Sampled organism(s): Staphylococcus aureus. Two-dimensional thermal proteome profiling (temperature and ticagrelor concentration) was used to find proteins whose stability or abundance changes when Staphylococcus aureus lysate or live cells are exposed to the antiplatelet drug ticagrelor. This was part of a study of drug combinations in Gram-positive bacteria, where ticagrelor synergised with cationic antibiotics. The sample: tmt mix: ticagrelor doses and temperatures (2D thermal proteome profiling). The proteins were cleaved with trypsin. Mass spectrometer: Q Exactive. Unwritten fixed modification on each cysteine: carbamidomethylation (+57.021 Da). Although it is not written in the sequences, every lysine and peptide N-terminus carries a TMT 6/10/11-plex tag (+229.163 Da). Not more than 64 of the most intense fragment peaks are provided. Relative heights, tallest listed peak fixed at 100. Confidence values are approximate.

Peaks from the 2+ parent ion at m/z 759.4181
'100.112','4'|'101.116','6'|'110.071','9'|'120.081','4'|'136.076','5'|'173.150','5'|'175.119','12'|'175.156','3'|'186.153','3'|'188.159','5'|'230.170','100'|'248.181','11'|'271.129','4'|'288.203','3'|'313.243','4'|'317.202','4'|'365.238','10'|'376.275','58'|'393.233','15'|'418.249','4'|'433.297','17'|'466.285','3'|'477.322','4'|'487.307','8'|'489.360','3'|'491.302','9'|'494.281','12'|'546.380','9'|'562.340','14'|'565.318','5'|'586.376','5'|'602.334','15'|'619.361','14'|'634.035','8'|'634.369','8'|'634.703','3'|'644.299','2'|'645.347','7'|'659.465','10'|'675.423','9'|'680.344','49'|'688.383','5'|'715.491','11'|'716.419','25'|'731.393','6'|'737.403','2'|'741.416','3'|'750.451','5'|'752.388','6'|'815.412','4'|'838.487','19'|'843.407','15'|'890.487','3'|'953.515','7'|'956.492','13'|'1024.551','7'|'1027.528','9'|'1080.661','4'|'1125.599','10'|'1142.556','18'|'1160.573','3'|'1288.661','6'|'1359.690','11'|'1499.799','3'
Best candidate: YTADYLADK [firm, 99%]
PTMs: only the fixed ones; Molecular formula: C64[13C]8H110N12[15N]2O21; Calculated monoisotopic mass: 1516.8179 Da; Error: +2.5 ppm; Matched intensity: 58%; Cleavages seen: 8 of 8; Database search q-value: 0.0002; Protein: Fructose-bisphosphate aldolase class 1 (fda, P67472); Precursor neutral mass: 1516.822 Da
Peak labels:
  136.08 imm. Y
  230.17 intact tag
  365.24 a1
  376.28 y1
  393.23 b1
  466.29 a2
  491.30 y2
  494.28 b2
  562.34 y3
  565.32 b3
  675.42 y4
  680.34 b4
  815.41 a5
  838.49 y5
  843.41 b5
  953.52 y6
  956.49 b6
  1024.55 y7
  1027.53 b7
  1125.60 y8
  1142.56 b8